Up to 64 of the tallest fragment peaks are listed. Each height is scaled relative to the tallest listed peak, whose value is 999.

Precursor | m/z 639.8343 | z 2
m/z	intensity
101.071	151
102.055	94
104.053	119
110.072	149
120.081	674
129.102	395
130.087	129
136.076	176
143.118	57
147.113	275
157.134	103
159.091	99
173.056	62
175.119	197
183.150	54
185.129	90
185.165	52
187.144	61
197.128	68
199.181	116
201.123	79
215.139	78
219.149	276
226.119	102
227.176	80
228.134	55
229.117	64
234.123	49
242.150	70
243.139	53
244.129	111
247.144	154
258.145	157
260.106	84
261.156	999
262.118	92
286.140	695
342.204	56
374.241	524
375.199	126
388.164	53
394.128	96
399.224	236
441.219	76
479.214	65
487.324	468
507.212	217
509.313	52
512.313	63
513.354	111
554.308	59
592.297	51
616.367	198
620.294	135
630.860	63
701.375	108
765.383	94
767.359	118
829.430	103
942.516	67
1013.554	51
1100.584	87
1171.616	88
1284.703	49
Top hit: DGIILC(triox)ELINK
Chance of being right: 90%
Monoisotopic mass: 1277.6537 Da
Cleavages seen: 9 of 10
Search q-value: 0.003
Protein's organism: Homo sapiens
Precursor neutral mass: 1277.654 Da
Stretches of unproven order: D1-G2
Fragment annotation:
101.071	151	unknown
102.055	94	immonium E
104.053	119	unknown
110.072	149	unknown
120.081	674	unknown
129.102	395	y1-H2O
130.087	129	y1-NH3
136.076	176	unknown
143.118	57	unknown
147.113	275	y1
157.134	103	unknown
159.091	99	unknown
173.056	62	b2
175.119	197	unknown
183.150	54	unknown
185.129	90	unknown
185.165	52	unknown
187.144	61	unknown
197.128	68	unknown
199.181	116	int II-CO
201.123	79	unknown
215.139	78	unknown
219.149	276	unknown
226.119	102	unknown
227.176	80	int II
228.134	55	int IN
229.117	64	unknown
234.123	49	unknown
242.150	70	unknown
243.139	53	unknown
244.129	111	y2-NH3
247.144	154	unknown
258.145	157	a3
260.106	84	unknown
261.156	999	y2
262.118	92	unknown
286.140	695	b3
342.204	56	unknown
374.241	524	y3
375.199	126	unknown
388.164	53	unknown
394.128	96	int LC(triox)E
399.224	236	b4
441.219	76	unknown
479.214	65	unknown
487.324	468	y4
507.212	217	int ILC(triox)E
509.313	52	unknown
512.313	63	b5
513.354	111	unknown
554.308	59	unknown
592.297	51	unknown
616.367	198	y5
620.294	135	unknown
630.860	63	unknown
701.375	108	unknown
765.383	94	unknown
767.359	118	y6
829.430	103	unknown
942.516	67	unknown
1013.554	51	unknown
1100.584	87	unknown
1171.616	88	unknown
1284.703	49	unknown

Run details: Sample organism: Homo sapiens. Whole cell lysates pulled down with anti-Flag affinity gel; eluates run on SDS-PAGE, Coomassie-stained, all bands excised and in-gel digested; LC-MS/MS on Q Exactive HF; proteins searched against human UniProt at 1% FDR. Conditions of this sample: material: cells; extract: anti-Flag immunoprecipitation. Cleaved with trypsin. Peptides were fragmented with HCD and the spectra were recorded on Q Exactive HF.